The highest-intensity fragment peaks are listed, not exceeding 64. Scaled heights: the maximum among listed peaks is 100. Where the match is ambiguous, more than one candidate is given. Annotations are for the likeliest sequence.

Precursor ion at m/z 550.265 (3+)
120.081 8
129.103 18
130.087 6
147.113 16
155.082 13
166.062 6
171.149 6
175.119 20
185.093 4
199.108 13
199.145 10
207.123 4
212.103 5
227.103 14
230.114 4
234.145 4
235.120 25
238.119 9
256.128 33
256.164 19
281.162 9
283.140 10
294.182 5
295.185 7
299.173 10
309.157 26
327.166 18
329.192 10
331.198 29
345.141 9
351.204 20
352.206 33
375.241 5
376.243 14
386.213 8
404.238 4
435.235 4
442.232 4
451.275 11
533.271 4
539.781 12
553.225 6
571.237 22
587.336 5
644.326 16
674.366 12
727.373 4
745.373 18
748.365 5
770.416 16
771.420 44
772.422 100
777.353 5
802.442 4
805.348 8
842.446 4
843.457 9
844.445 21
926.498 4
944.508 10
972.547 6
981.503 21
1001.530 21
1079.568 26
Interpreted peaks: 129.103 [y1-H2O], 130.087 [y1-NH3], 147.113 [y1], 199.108 [a2], 227.103 [b2], 234.145 [y2], 331.198 [y3], 345.141 [int(TQD)], 435.235 [int(PHVT)], 442.232 [y4-H2O], 539.781 [y10++], 553.225 [b5-H2O], 571.237 [b5], 644.326 [y6], 745.373 [y7], 777.353 [a7], 805.348 [b7], 844.445 [y8], 981.503 [y9]
Candidate peptides:
1. PETQDPHVTPSEPSK (near certain)
Molecular formula: C70H109N19O27
Calculated monoisotopic mass: 1647.7740 Da
Backbone bonds with an ion: 9 of 14
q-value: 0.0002
Neutral mass: 1647.773 Da

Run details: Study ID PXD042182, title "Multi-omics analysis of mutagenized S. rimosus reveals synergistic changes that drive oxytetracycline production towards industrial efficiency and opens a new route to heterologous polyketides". Taxonomy: Streptomyces rimosus subsp. rimosus. Cleaved with trypsin. The instrument used was Q Exactive HF. Charge deconvolution was applied to those fragments whose charge was readable.